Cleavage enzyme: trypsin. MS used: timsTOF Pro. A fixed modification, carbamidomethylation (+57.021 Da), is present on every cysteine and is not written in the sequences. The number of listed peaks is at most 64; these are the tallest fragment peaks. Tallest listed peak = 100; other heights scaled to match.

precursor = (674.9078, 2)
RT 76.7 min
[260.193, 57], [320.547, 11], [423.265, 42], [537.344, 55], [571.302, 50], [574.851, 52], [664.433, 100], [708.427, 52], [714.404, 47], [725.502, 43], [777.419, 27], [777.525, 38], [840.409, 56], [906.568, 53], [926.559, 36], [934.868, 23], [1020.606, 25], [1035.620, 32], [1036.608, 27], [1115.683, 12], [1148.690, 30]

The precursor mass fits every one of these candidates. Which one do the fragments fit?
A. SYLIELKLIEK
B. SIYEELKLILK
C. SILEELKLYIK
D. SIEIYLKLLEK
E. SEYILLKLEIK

The answer is SILEELKLYIK, option C. Matched fragment ions of the b and y series: 1 for A, 3 for B, 9 for C, 4 for D and 1 for E.

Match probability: 99%
Interpreted peaks: 260.193 is y2, 423.265 is y3, 574.851 is y9++, 664.433 is y5, 777.525 is y6, 906.568 is y7, 926.559 is b8, 1035.620 is y8, 1148.690 is y9